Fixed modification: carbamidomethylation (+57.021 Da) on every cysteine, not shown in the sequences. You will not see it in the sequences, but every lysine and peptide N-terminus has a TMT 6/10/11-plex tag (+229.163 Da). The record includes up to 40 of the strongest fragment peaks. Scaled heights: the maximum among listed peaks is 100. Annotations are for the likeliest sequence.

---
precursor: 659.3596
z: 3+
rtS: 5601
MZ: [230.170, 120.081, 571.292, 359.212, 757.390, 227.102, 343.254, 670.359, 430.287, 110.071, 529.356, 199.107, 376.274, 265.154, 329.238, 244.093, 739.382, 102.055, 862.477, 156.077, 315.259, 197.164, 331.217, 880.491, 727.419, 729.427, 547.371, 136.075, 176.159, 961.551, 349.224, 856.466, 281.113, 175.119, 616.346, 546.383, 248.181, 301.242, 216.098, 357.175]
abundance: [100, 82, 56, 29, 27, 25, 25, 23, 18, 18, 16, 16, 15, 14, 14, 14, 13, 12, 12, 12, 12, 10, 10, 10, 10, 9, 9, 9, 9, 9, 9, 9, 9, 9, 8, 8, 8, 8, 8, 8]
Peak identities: y2 +FV 265.154, y5 +KEE 880.491, b1 +E 359.212, b3 +PD 571.292, b4 +V 670.359, b5 +S 757.390, b9 2+ 727.419, b11 2+ +EE 856.466, y5-H2O 862.477, b5-H2O 739.382, a1 331.217, PE-CO internal 199.107, PE internal 227.102, KEE internal 616.346, imm(E) 102.055, imm(F) 120.081, tag ion 230.170
Candidate peptides:
1. EPDVSPEIKEEFV | 50%
2. EPDVSPELKEEFV | 50%
The I/L forms fit the peaks equally well.
Precursor neutral mass: 1975.057 Da

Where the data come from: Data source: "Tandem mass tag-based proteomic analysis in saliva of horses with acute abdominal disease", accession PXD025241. organism=Equus caballus. Conditions of this sample: material: saliva; mixed conditions: acute abdominal disease and healthy horses with pooled internal standard. The proteins had been digested by trypsin. Acquisition was done on Q Exactive Plus.